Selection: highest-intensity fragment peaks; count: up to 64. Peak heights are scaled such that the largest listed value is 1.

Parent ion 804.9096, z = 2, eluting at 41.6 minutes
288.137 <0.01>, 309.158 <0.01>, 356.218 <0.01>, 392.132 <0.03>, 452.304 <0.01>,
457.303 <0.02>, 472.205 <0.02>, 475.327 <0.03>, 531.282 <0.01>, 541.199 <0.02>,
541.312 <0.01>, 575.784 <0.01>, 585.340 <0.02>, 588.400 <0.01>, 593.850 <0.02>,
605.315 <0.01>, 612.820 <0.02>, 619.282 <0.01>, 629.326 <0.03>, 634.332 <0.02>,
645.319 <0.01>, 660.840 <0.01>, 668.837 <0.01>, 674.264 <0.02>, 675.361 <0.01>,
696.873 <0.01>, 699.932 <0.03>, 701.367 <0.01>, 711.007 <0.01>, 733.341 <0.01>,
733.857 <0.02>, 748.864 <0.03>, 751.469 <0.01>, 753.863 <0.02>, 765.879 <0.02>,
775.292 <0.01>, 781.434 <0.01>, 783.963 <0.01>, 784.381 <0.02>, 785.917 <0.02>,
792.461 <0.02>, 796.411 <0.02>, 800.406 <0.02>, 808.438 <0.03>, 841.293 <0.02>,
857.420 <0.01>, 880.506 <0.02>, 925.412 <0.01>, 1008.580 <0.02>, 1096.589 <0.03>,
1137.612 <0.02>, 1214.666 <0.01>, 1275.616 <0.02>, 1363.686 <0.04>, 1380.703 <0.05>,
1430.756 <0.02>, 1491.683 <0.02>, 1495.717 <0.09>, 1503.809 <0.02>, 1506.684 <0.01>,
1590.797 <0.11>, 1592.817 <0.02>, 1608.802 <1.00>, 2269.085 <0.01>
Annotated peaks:
* 1608.802 = parent
* 1495.717 = y12
* 1380.703 = y11
* 1363.686 = y11-NH3
* 475.327 = y4
* 1008.580 = y8
* 796.411 = parent-NH3²⁺
* 1137.612 = y9
* 880.506 = y7
* 472.205 = b4
* 751.469 = y6
* 588.400 = y5
Candidate sequences:
1. IDNEEQEYIKTVK [90%]
PTMs: none
Molecular formula: C70H113N17O26
Error: +0.2 ppm
Share of listed intensity explained: 58%
Cleavages seen: 8 of 12
Neutral mass: 1607.805 Da
Peptide ends: one end was not made by the enzyme

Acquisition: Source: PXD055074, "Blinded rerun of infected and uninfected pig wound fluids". The sample was prepared from Sus scrofa domesticus. Experimental condition: material: wound fluid from dressing; time: 24 hours post infection (day 1); extract: endogenous peptides (30 kDa filtrate). Digest: trypsin. These spectra were measured on timsTOF HT.